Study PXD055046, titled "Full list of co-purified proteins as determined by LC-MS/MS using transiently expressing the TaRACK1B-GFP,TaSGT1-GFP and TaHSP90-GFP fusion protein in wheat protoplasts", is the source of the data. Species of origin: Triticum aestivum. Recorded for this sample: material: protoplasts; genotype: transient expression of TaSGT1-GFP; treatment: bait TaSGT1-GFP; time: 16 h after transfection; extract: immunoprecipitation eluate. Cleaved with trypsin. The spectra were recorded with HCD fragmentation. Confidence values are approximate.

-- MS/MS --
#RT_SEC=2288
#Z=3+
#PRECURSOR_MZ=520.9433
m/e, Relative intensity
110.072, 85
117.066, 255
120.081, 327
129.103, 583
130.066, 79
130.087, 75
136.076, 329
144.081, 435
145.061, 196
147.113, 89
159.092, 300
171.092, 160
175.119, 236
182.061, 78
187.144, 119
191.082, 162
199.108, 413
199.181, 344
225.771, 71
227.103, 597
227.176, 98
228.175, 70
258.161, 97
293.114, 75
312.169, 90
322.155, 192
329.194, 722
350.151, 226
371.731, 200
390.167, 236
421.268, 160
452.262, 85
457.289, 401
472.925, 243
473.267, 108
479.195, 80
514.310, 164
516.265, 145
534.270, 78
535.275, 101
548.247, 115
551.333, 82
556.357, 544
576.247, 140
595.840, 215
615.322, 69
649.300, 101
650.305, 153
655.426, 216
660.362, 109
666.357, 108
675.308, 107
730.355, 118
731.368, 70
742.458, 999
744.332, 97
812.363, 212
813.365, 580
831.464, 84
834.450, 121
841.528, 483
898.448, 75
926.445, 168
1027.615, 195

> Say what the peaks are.
175.119 [y1 +R]; 329.194 [y3 +PG]; 457.289 [y4 +K]; 556.357 [y5 +V]; 655.426 [y6 +V]; 742.458 [y7 +S]; 371.731 [y7++]; 841.528 [y8 +V]; 421.268 [y8++]; 1027.615 [y9 +W]; 514.310 [y9++]; 595.840 [y10++ +Y]; 660.362 [y11++ +E]; 472.925 [y12+++ +P]; 145.061 [b2 +GS]; 312.169 [y3-NH3]; 117.066 [a2]; 199.108 [int PE-CO]; 227.103 [int PE]; 293.114 [int EY]; 322.155 [int YW-CO]; 350.151 [int YW]; 390.167 [int PEY]; 479.195 [int EYW]; 576.247 [int PEYW]; 136.076 [imm(Y)]; 159.092 [imm(W)]

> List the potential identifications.
GSPEYWVSVVKPGR (0.99)